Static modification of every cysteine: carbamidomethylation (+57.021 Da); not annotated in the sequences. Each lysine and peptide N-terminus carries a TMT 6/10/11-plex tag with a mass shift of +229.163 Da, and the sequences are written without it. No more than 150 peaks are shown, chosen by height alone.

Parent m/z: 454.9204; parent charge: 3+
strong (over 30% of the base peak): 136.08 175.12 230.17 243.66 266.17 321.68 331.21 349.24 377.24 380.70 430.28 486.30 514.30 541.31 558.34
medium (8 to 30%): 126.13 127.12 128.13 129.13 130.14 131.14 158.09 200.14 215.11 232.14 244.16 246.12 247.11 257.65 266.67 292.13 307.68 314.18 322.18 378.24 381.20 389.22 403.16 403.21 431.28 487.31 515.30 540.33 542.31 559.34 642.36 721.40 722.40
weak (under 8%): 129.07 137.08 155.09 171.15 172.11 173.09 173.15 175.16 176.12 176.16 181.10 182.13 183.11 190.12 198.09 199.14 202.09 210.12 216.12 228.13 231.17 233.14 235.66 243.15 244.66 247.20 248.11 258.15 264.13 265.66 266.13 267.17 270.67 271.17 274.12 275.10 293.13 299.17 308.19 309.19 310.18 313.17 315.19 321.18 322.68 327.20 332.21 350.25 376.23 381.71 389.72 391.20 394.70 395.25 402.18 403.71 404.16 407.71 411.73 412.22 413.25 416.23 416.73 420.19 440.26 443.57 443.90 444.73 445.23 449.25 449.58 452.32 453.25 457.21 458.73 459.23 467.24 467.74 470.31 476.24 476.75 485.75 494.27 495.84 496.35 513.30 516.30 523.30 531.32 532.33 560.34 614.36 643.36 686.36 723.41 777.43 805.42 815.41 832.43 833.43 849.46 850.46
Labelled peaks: 175.12 = y1, 232.14 = y2, 331.21 = y3, 430.28 = y4, 558.34 = y5, 721.40 = y6, 849.46 = y7, 377.24 = b1, 514.30 = b2, 257.65 = b2^2, 642.36 = b3, 321.68 = b3^2, 805.42 = b4, 403.21 = b4^2, 467.24 = b5^2, 158.09 = y1-17, 215.11 = y2-17, 314.18 = y3-17, 413.25 = y4-17, 541.31 = y5-17, 832.43 = y7-17, 313.17 = b3-17^2, 394.70 = b4-17^2, 458.73 = b5-17^2, 349.24 = a1, 486.30 = a2, 614.36 = a3, 777.43 = a4, 449.25 = p-17^3, 171.15 = int. VV-28, 199.14 = int. VV, 200.14 = int. QV-28, 228.13 = int. QV, 264.13 = int. QY-28, 292.13 = int. QY, 327.20 = int. QVV, 391.20 = int. YQV, 420.19 = int. QYQ, 136.08 = immonium Y, 230.17 = tag ion, 126.13 = tag reporter, 127.12 = tag reporter, 128.13 = tag reporter, 129.13 = tag reporter, 130.14 = tag reporter, 131.14 = tag reporter, 137.08 = immonium Y isotope, 176.12 = y1 isotope, 216.12 = y2-17 isotope, 231.17 = tag ion isotope, 233.14 = y2 isotope, 258.15 = b2^2 isotope, 293.13 = int. QY isotope, 315.19 = y3-17 isotope, 322.18 = b3^2 isotope, 322.68 = b3^2 2nd isotope, 332.21 = y3 isotope, 350.25 = a1 isotope, 378.24 = b1 isotope, 403.71 = b4^2 isotope, 431.28 = y4 isotope, 449.58 = p-17^3 isotope, 459.23 = b5-17^2 isotope, 487.31 = a2 isotope, 515.30 = b2 isotope, 516.30 = b2 2nd isotope, 542.31 = y5-17 isotope, 559.34 = y5 isotope, 560.34 = y5 2nd isotope, 643.36 = b3 isotope, 722.40 = y6 isotope, 723.41 = y6 2nd isotope, 833.43 = y7-17 isotope, 850.46 = y7 isotope
Peptide: FHQYQVVGR, firm, 99%
Modified residues: only the fixed ones | Monoisotopic mass: 1361.7407 Da | Precursor mass error: -1.0 ppm | Cleavages seen: 8 of 8 | Neutral mass: 1361.739 Da | Residues whose order the peaks leave open: none

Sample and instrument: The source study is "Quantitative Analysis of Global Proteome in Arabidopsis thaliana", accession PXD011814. The sample comes from Arabidopsis thaliana. Experimental condition: material: seedling. Peptides were produced with trypsin as the protease. Spectra were acquired by HCD fragmentation; the instrument was Q Exactive.